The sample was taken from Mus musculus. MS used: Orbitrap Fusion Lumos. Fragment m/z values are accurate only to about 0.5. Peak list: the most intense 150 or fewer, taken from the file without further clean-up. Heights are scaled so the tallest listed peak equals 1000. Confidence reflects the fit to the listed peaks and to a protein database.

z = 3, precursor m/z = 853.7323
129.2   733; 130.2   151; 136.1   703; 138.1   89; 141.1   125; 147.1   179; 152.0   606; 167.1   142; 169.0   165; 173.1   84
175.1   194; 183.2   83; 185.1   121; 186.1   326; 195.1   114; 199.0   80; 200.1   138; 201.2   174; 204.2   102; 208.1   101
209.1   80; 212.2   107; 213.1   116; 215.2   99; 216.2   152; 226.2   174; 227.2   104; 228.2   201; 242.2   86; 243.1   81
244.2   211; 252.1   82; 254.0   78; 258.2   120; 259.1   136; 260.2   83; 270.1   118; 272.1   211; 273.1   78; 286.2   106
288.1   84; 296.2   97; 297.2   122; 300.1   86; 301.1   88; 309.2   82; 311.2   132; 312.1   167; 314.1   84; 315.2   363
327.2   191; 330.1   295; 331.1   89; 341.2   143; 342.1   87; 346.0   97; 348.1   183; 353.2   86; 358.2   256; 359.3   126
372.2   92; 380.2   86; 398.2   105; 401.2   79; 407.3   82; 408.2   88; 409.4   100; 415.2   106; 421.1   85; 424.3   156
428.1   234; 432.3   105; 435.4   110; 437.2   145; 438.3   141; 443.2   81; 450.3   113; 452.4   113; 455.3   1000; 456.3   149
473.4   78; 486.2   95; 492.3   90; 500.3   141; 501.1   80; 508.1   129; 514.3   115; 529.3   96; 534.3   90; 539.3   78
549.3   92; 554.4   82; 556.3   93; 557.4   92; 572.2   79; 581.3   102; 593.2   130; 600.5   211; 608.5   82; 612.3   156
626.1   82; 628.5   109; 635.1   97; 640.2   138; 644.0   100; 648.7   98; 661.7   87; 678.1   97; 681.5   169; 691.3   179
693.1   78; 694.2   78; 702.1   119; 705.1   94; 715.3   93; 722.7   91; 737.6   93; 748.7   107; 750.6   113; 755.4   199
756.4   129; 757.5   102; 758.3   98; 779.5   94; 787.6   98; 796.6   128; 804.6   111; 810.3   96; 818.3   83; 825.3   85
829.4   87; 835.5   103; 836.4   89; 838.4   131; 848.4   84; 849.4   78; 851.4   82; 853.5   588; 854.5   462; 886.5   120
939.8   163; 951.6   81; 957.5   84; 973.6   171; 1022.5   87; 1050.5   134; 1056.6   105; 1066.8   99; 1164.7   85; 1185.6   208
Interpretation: GKEELAEAEVIKDSPDS[Phospho]PEPPNK
How sure: fair, 65%
Runners-up: GKEELAEAEVIKDS[Phospho]PDSPEPPNK (speculative, 30%)
The fragments leave the site open.
Protein match: Integrator complex subunit 13 (IntS13, Q8QZV7) | Taxon: Mus musculus | Precursor neutral mass: 2558.175 Da
Assignments (best match):
- 147.1: y1
- 358.2: y3
- 455.3: y4
- 848.4: y7
- 186.1: b2
- 315.2: b3
- 957.5: b9
- 1056.6: b10
- 750.6: b14++
- 129.2: y1-H2O
- 244.2: y2-NH3
- 437.2: y4-H2O
- 297.2: b3-H2O
- 539.3: b5-H2O
- 341.2: y3-NH3 or y6++
- 456.3: y4 M+1